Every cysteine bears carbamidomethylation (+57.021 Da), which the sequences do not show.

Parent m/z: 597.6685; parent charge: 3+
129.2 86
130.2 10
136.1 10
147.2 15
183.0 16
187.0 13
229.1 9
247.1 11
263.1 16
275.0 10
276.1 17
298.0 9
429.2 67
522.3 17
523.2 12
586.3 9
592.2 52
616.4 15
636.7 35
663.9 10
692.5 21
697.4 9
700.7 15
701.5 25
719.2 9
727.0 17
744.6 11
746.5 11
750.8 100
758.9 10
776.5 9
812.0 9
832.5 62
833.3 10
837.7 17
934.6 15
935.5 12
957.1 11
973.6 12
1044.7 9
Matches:
1. KYVEVEADLKQVLEK	high
Error: +0.6 ppm
Explained intensity: 48%
Bond coverage: 9 of 14
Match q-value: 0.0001
Observed mass: 1789.984 Da
Stretches of unproven order: K1-Y2, V5-E6, A7-D8, Q11-L13
Fragment annotation:
129.2 86 y_1-H2O
130.2 10 unknown
136.1 10 immonium Y
147.2 15 y_1
183.0 16 unknown
187.0 13 unknown
229.1 9 unknown
247.1 11 unknown
263.1 16 unknown
275.0 10 unknown
276.1 17 y_2
298.0 9 unknown
429.2 67 y_7^2+
522.3 17 y_9^2+
523.2 12 unknown
586.3 9 unknown
592.2 52 unknown
616.4 15 y_5
636.7 35 y_11^2+
663.9 10 unknown
692.5 21 unknown
697.4 9 unknown
700.7 15 y_12^2+
701.5 25 unknown
719.2 9 unknown
727.0 17 unknown
744.6 11 y_6
746.5 11 unknown
750.8 100 y_13^2+
758.9 10 unknown
776.5 9 unknown
812.0 9 unknown
832.5 62 unknown
833.3 10 unknown
837.7 17 unknown
934.6 15 b_8
935.5 12 unknown
957.1 11 unknown
973.6 12 unknown
1044.7 9 unknown

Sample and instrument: The biological material was derived from Methylorubrum extorquens PA1. The digesting enzyme was trypsin. MS/MS on Orbitrap Fusion, fragmentation by HCD. Fragment m/z values are accurate only to about 0.5.